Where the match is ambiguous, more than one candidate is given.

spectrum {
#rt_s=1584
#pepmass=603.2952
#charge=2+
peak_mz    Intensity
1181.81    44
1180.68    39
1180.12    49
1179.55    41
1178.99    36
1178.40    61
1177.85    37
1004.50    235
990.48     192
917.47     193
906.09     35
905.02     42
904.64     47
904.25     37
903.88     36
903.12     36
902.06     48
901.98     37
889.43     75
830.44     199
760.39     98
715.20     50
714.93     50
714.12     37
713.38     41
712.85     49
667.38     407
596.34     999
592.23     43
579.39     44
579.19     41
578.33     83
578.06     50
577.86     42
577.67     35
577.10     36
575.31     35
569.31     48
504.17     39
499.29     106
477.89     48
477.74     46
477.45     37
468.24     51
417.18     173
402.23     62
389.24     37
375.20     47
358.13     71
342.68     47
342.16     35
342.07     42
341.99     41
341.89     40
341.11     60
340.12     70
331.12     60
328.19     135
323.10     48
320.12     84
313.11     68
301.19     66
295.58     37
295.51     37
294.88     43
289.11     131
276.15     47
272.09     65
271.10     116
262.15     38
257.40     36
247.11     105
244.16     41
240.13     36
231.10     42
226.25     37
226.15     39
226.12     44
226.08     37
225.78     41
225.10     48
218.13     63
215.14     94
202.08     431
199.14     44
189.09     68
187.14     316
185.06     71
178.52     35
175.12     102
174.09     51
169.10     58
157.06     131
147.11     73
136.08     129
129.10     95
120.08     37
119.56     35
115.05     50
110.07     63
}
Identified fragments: 147.11 y_1 +K | 244.16 y_2 +P | 301.19 y_3 +G | 402.23 y_4 +T | 499.29 y_5 +P | 596.34 y_6 +P | 667.38 y_7 +A | 830.44 y_8 +Y | 917.47 y_9 +S | 1004.50 y_10 +S | 202.08 b_2 +SN | 289.11 b_3 +S | 129.10 y_1-18 | 226.15 y_2-18 | 578.33 y_6-18 | 185.06 b_2-17 | 271.10 b_3-18 | 272.09 b_3-17 | 358.13 b_4-18 | 592.23 b_6-18 | 174.09 a_2 | 169.10 internal-AP | 136.08 imm(Y)
Ranking:
#1 SNSSYAPPTGPK	0.99
Modifications: none
Elemental formula: C52H80N14O19
Monoisotopic mass: 1204.5724 Da
Precursor error: +2.8 ppm
Cleavages seen: 10 of 11
Taxon: Phaffia rhodozyma
Measured neutral mass: 1204.576 Da
Stretches of unproven order: S1-N2

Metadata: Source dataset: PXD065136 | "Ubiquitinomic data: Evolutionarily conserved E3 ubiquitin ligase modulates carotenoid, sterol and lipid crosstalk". Organism: Phaffia rhodozyma. The digesting enzyme was trypsin. Instrument: Q Exactive HF-X (fragmentation by HCD).